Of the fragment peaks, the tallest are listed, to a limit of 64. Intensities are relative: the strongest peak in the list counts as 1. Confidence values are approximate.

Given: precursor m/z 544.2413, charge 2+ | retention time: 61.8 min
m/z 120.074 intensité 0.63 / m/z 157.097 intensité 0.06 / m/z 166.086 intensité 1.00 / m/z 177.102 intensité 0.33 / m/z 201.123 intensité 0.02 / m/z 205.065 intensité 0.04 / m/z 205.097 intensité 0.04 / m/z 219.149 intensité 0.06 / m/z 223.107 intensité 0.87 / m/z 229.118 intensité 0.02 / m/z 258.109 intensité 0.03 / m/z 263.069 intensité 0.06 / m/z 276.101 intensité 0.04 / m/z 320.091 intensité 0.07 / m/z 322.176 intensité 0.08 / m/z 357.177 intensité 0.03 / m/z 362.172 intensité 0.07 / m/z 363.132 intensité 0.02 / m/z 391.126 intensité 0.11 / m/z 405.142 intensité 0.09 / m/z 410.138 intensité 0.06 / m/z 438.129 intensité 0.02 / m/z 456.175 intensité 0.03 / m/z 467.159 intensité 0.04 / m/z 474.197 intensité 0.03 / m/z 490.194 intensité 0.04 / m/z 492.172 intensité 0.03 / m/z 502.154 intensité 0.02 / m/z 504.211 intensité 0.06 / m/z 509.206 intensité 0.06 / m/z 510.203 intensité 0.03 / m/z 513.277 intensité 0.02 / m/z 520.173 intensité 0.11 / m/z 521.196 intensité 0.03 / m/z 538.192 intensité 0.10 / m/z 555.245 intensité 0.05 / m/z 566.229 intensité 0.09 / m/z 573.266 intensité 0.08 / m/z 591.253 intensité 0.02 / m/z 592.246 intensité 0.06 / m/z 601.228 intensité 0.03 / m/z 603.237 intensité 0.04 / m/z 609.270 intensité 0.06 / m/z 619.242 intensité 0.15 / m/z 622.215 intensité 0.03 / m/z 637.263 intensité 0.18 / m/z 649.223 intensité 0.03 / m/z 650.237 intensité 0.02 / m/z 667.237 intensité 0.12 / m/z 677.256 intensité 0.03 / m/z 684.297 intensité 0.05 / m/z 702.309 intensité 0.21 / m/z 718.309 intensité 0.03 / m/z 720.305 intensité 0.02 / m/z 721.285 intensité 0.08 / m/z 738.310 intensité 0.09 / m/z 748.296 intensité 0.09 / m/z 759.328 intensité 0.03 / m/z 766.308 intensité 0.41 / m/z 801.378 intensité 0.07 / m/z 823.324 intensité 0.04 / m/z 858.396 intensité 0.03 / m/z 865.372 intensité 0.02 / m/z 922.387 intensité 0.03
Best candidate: VFDM[+15.9949]GAEVGF
Confidence: 99%
Monoisotopic mass: 1086.4692 Da
Error: -1.1 ppm
Intensity explained: 65%
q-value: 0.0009
Protein's organism: Homo sapiens
Precursor neutral mass: 1086.468 Da
What each peak is: {"166.086": "y1", "223.107": "y2", "322.176": "y3", "362.172": "b3", "509.206": "b4", "566.229": "b5", "637.263": "b6", "766.308": "b7", "865.372": "b8", "922.387": "b9", "205.097": "y2-H2O", "823.324": "y8-H2O", "573.266": "b6-CH4SO", "702.309": "b7-CH4SO", "748.296": "b7-H2O", "801.378": "b8-CH4SO", "858.396": "b9-CH4SO", "219.149": "a2", "609.270": "a6", "738.310": "a7", "157.097": "VG internal", "201.123": "EV-CO internal", "205.065": "M[+15.9949]G internal", "229.118": "EV internal", "258.109": "GAE internal", "263.069": "DM[+15.9949] internal", "276.101": "M[+15.9949]GA internal", "320.091": "DM[+15.9949]G internal", "357.177": "GAEV internal", "391.126": "DM[+15.9949]GA internal", "405.142": "M[+15.9949]GAE internal", "410.138": "FDM[+15.9949] internal", "467.159": "FDM[+15.9949]G internal"}

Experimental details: The sample was taken from Homo sapiens. The analysis was done without digesting the sample with a protease. Data acquired on Q Exactive.